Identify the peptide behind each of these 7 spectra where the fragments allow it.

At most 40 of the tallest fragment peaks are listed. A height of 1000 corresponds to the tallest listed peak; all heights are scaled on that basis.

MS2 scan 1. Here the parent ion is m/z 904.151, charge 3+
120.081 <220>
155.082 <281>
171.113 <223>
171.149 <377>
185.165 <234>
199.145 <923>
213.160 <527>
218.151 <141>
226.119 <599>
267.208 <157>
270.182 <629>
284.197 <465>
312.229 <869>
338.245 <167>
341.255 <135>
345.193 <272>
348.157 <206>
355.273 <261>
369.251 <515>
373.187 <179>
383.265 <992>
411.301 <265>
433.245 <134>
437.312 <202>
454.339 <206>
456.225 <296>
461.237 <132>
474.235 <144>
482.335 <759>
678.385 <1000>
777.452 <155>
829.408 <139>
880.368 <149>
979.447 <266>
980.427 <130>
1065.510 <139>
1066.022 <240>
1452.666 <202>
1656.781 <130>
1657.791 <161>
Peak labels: 218.15 y2 +AK, 678.39 y6, 777.45 y7 +V, 199.15 b2 +VV, 312.23 b3 +L, 411.30 b4 +V, 482.34 b5 +A, 171.15 a2, 454.34 a5, 226.12 internal PGA, 270.18 internal VAV, 284.20 internal LVA, 348.16 internal PSY, 373.19 internal PGAF, 383.27 internal VLVA, 474.24 internal PGAFT, 120.08 immonium F
Hits:
1. VVLVAVPGAFTPTC(cam)QQQHVPSYLAK [90%]
Molecular formula: C124H196N32O34S | Calculated monoisotopic mass: 2709.4312 Da | Observed mass: 2709.431 Da

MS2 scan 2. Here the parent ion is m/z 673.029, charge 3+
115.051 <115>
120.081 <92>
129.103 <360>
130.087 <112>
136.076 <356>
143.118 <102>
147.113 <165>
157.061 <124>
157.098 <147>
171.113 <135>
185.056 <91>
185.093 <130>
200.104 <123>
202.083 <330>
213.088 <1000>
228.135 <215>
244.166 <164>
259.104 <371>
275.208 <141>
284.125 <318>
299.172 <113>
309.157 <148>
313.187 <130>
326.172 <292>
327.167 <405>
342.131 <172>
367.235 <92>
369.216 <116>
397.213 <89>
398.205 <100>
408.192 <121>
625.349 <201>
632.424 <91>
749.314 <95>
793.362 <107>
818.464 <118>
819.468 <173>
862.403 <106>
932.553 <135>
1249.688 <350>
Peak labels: 147.11 y1 +K, 275.21 y2 +K, 1249.69 y10, 625.35 y10²⁺, 202.08 b2 +SN, 259.10 b3 +G, 129.10 y1-H2O, 130.09 y1-NH3, 185.06 b2-NH3, 284.13 internal APD, 326.17 internal PDL, 342.13 internal PED, 749.31 internal PEDLYM, 136.08 immonium Y
Hits:
1. SNGLAPDLPEDLYMLIKK [90%]
Molecular formula: C91H149N21O28S | Calculated monoisotopic mass: 2016.0602 Da | Observed mass: 2016.065 Da

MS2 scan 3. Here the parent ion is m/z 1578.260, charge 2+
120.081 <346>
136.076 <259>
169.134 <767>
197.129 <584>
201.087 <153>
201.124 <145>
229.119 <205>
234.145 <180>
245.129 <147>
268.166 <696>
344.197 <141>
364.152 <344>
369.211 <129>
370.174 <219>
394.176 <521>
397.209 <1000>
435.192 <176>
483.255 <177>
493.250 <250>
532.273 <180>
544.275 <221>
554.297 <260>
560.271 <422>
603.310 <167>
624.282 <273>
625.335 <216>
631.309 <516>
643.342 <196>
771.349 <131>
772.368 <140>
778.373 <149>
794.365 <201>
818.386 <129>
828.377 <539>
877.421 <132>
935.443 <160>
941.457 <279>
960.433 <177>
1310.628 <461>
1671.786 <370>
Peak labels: 234.15 y2 +SK, 394.18 y3 +C(cam), 493.25 y4 +V, 624.28 y5 +M, 771.35 y6 +F, 828.38 y7 +G, 941.46 y8 +I, 1310.63 y12, 1671.79 y15 +PTY, 229.12 b2 +EV, 643.34 b6, 935.44 b8 +EY, 554.30 b5-H2O, 625.34 b6-H2O, 201.12 a2, 169.13 internal PV-CO, 197.13 internal PV, 201.09 internal AE, 245.13 internal FP, 268.17 internal PVA, 344.20 internal VFP, 364.15 internal AEY, 370.17 internal PSGQ, 397.21 internal PVAE, 483.26 internal PSGQI, 560.27 internal PVAEY, 631.31 internal PVAEYA, 120.08 immonium F, 136.08 immonium Y
Hits:
1. EVFPVAEYAYTTIPTYPSGQIGFMVC(cam)SK [90%]
Molecular formula: C146H215N31O43S2 | Calculated monoisotopic mass: 3154.5031 Da | Observed mass: 3154.505 Da

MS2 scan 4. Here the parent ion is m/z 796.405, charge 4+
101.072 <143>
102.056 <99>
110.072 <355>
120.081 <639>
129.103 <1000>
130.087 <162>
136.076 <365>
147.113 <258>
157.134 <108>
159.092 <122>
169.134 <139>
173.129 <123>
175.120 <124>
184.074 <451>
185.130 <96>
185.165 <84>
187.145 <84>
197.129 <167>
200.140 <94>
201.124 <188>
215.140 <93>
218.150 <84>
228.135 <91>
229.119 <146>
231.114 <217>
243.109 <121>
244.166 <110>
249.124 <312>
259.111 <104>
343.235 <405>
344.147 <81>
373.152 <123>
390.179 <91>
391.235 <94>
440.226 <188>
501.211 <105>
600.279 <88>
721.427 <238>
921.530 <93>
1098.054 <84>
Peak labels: 147.11 y1 +K, 343.24 y3 +PV, 721.43 y6 +SYK, 921.53 y8 +SI, 1098.05 y19²⁺, 129.10 y1-H2O, 130.09 y1-NH3, 259.11 b2-H2O, 373.15 b3-H2O, 501.21 b4-H2O, 600.28 b5-H2O, 102.06 a1, 249.12 a2, 157.13 internal LA-CO, 169.13 internal PV-CO, 173.13 internal SI-CO, 185.13 internal LA, 197.13 internal PV, 200.14 internal QV-CO, 201.12 internal SI, 228.14 internal QV, 229.12 internal VE, 243.11 internal NQ, 390.18 internal FNQ, 101.07 immonium Q, 110.07 immonium H, 120.08 immonium F, 136.08 immonium Y
Hits:
1. EFNQVEIKPEMVGHYLAEFSISYKPVK [60%]
Observed mass: 3181.591 Da

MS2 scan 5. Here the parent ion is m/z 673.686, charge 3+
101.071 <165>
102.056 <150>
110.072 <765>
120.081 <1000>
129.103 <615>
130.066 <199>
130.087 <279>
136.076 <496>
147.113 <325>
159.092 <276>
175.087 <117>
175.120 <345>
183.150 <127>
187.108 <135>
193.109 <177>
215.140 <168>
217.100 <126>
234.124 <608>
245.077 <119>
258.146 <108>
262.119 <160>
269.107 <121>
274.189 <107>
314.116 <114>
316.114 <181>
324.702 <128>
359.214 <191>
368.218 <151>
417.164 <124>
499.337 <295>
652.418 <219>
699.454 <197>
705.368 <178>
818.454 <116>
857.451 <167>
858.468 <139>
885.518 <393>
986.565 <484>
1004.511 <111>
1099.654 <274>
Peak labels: 147.11 y1 +K, 499.34 y4 +PVR, 699.45 y6 +SL, 885.52 y8 +GE, 986.57 y9 +T, 1099.65 y10 +L, 262.12 b2 +NF, 129.10 y1-H2O, 130.09 y1-NH3, 234.12 a2, 316.11 internal DEA, 417.16 internal TDEA, 102.06 immonium E, 120.08 immonium F
Hits:
1. NFETDEALLTGESLPVRK [90%]
Molecular formula: C88H143N23O31 | Calculated monoisotopic mass: 2018.0320 Da | Observed mass: 2018.036 Da

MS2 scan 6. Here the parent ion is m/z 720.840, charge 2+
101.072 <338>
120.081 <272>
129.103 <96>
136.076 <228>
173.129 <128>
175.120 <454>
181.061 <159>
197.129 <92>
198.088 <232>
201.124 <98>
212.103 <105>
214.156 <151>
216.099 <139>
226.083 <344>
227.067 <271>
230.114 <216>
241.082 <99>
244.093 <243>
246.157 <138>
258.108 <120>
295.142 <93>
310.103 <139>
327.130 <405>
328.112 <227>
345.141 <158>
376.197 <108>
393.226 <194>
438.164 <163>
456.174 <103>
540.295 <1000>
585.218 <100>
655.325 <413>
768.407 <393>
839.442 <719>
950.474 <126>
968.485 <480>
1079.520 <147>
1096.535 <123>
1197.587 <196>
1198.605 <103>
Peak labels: 175.12 y1 +R, 246.16 y2 +A, 393.23 y3 +F, 540.30 y4 +F, 655.33 y5 +D, 768.41 y6 +L, 839.44 y7 +A, 968.49 y8 +E, 1096.54 y9 +Q, 1197.59 y10 +T, 244.09 b2 +QD, 345.14 b3 +T, 376.20 y3-NH3, 950.47 y8-H2O, 1079.52 y9-NH3, 226.08 b2-H2O, 227.07 b2-NH3, 327.13 b3-H2O, 328.11 b3-NH3, 456.17 b4-NH3, 585.22 b5-NH3, 101.07 a1, 216.10 a2, 212.10 internal TQ-H2O, 230.11 internal TQ, 258.11 internal QE, 120.08 immonium F
Hits:
1. QDTQEALDFFAR [99%]
Molecular formula: C63H93N17O22 | Calculated monoisotopic mass: 1439.6681 Da | Observed mass: 1439.665 Da

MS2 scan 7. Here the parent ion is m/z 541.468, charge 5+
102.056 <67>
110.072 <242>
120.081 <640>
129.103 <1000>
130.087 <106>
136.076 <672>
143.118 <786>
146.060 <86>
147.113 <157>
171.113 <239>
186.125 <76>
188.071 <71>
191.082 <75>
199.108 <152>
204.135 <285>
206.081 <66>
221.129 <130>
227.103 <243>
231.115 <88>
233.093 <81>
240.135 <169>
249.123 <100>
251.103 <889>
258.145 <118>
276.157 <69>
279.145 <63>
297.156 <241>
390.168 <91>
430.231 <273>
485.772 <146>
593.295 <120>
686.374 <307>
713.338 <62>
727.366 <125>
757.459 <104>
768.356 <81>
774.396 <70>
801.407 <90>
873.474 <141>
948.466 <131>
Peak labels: 147.11 y1 +K, 204.14 y2 +G, 430.23 y4 +PE, 593.30 y5 +Y, 129.10 y1-H2O, 130.09 y1-NH3, 186.13 y2-H2O, 251.10 a2, 199.11 internal PE-CO, 221.13 internal TF-CO, 227.10 internal PE, 231.12 internal TF-H2O, 240.14 internal EK-H2O, 249.12 internal TF, 258.15 internal EK, 390.17 internal PEY, 102.06 immonium E, 110.07 immonium H, 120.08 immonium F, 136.08 immonium Y
Hits:
1. DYFGAHTFLVKPEYANEKYPEGK [60%]
Observed mass: 2702.304 Da

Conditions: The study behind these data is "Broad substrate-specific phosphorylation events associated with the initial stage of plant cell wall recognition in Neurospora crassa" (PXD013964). The sample under study is from Neurospora crassa. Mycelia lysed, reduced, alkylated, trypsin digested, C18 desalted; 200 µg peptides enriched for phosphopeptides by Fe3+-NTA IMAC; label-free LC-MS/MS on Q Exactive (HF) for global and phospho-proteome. Sample details: strain: FGSC 2489; genotype: wild type; medium: Vogel's salts, pre-grown on 2% sucrose; treatment: cellobiose; dose: 0.5%; time: 2 minute. Proteins were proteolysed with trypsin.